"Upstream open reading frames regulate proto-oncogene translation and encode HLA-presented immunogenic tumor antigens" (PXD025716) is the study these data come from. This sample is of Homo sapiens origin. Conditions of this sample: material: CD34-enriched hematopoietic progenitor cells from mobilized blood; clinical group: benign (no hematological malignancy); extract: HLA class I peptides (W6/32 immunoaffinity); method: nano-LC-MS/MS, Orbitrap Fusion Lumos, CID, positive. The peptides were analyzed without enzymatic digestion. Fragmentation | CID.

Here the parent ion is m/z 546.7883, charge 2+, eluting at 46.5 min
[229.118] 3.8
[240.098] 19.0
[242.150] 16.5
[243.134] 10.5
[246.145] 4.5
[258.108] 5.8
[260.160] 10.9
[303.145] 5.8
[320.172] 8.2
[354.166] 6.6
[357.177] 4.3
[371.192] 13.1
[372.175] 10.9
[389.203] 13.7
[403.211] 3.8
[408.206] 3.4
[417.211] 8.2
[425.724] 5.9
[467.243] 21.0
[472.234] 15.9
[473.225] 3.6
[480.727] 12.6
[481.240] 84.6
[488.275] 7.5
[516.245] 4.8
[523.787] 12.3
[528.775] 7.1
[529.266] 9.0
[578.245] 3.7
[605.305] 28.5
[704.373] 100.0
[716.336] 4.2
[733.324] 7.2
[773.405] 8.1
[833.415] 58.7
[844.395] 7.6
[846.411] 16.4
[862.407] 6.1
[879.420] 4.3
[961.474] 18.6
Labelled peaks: 260.160 is y2 +QL | 389.203 is y3 +E | 488.275 is y4 +V | 773.405 is y7 +DGL | 320.172 is b2 +YR | 605.305 is b5 +DGL | 704.373 is b6 +V | 833.415 is b7 +E | 417.211 is b7 2+ | 961.474 is b8 +Q | 481.240 is b8 2+ | 242.150 is y2-H2O | 243.134 is y2-NH3 | 371.192 is y3-H2O | 372.175 is y3-NH3 | 303.145 is b2-NH3 | 408.206 is b7-H2O 2+ | 472.234 is b8-H2O 2+ | 229.118 is int. VE | 240.098 is int. EQ-H2O | 258.108 is int. EQ | 357.177 is int. VEQ
Leading candidate: YRDGLVEQL - 99%
Elemental formula: C48H77N13O16
Theoretical neutral mass: 1091.5611 Da
Precursor error: +0.8 ppm
Intensity explained: 76%
Cleavages seen: 5 of 8
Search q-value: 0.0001
From protein: Nucleolar complex protein 2 homolog (NOC2L, Q9Y3T9)
Position in protein: 518-526
Organism: Homo sapiens
Residues whose order the peaks leave open: Y1-R2, D3-L5